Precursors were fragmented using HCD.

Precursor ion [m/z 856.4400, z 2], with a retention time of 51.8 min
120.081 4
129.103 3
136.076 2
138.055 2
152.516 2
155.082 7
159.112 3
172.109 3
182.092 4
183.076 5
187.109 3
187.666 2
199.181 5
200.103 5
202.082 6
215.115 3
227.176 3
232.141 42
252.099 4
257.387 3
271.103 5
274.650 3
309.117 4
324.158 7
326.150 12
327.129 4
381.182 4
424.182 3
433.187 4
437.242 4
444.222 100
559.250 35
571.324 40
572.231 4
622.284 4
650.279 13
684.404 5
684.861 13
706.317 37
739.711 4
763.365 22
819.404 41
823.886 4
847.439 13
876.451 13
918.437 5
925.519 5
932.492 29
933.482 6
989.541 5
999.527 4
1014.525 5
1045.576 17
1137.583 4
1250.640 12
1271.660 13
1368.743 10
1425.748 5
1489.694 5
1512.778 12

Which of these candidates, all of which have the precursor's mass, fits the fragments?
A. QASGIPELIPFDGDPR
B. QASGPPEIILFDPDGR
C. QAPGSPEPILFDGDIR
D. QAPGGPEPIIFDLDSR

The answer is B.

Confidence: very strong
Peak annotations:
232.141,y2
444.222,y4
559.250,y5
706.317,y6
819.404,y7
932.492,y8
1045.576,y9
1271.660,y11
1368.743,y12
684.861,y12^2
1425.748,y13
1512.778,y14
200.103,b2
215.115,y2-NH3
182.092,b2-H2O
183.076,b2-NH3
326.150,b4-H2O
327.129,b4-NH3
424.182,b5-NH3
650.279,b7-NH3
763.365,b8-NH3
876.451,b9-NH3
989.541,b10-NH3
1250.640,b12-H2O
172.109,a2
847.439,precursor-H2O^2
155.082,internal-GP
199.181,internal-II-CO
227.176,internal-II
324.158,internal-PPE
437.242,internal-PPEI
120.081,immonium F